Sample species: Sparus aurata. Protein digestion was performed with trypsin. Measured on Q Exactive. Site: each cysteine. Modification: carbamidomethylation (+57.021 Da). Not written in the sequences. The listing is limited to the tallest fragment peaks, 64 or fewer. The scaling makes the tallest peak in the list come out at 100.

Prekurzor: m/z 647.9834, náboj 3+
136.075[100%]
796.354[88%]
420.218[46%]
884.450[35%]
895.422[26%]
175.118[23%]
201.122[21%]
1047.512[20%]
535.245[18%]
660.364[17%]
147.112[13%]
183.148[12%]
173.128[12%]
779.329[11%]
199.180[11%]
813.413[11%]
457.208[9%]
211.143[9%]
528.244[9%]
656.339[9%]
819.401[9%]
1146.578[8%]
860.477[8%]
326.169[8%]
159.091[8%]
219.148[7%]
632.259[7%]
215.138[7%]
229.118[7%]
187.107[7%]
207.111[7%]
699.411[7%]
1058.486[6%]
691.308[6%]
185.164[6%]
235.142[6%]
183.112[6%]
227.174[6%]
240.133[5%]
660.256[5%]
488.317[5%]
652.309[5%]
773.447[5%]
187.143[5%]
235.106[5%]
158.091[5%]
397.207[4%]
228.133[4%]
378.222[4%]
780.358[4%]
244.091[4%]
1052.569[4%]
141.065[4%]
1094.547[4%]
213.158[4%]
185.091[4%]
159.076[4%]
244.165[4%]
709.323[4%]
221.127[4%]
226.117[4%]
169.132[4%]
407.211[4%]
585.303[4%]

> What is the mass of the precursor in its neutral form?
With 1.00728 as the proton mass, (m/z − 1.00728) × 3 = 1940.928 Da.

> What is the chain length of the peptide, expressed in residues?
17 residues in total.

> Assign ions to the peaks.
{"y1": 175.118, "y4": 420.218, "y5": 535.245, "y7": 796.354, "y8": 895.422, "y9": 1058.486, "b2": 229.118, "b7": 813.413, "b7++": 407.211, "b8": 884.450, "b9": 1047.512, "b10": 1146.578, "y1-NH3": 158.091, "y6-NH3": 632.259, "y7-NH3": 779.329, "a2": 201.122, "int(PL-CO)": 183.148, "int(AY-CO)": 207.111, "int(PL)": 211.143, "int(AY)": 235.106, "int(PLMD)": 457.208, "int(PLMDA)": 528.244, "int(PLMDAY)": 691.308, "Imm-Y": 136.075}

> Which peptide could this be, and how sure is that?
DLKPLMDAYVFNDGSTR
Certainty: almost certain

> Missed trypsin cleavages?
Zero missed sites.

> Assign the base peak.
The peak at m/z 136.075 is the ion Imm-Y, which here means the immonium ion of tyrosine.

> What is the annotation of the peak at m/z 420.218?
m/z 420.218 is due to y4, that is, the last 4 residues (GSTR), charge 1+.